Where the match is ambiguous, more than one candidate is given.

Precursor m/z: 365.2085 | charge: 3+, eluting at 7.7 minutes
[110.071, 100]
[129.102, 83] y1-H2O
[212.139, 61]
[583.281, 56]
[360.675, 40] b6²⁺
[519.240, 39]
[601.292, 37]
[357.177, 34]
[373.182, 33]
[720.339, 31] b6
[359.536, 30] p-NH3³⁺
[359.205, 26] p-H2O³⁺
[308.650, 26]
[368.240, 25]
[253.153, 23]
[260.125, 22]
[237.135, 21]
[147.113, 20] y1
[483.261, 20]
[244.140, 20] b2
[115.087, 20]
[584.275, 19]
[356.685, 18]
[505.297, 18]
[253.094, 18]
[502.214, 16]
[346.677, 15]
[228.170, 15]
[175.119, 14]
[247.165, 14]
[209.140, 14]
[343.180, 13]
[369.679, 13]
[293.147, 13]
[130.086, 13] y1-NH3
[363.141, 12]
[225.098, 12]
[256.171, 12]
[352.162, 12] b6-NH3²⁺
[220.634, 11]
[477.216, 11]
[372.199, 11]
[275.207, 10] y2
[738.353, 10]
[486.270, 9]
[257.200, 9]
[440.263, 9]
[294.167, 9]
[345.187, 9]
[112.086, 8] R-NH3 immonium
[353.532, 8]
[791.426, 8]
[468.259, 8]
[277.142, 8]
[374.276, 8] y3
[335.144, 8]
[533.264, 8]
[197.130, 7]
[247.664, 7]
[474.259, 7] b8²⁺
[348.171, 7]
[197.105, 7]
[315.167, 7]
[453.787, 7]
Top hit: RSSEM(ox)LVKK
Est. probability: 55%
Measured neutral mass: 1092.604 Da

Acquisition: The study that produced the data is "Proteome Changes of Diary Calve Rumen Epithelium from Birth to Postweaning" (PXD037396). Organism(s): Bos taurus. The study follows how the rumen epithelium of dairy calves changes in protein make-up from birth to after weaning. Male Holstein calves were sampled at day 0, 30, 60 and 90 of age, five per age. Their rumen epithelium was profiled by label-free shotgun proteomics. Sample details: strain: Holstein; material: rumen epithelium. The protease used was trypsin. Peptides were fragmented with HCD and the spectra were recorded on Q Exactive HF.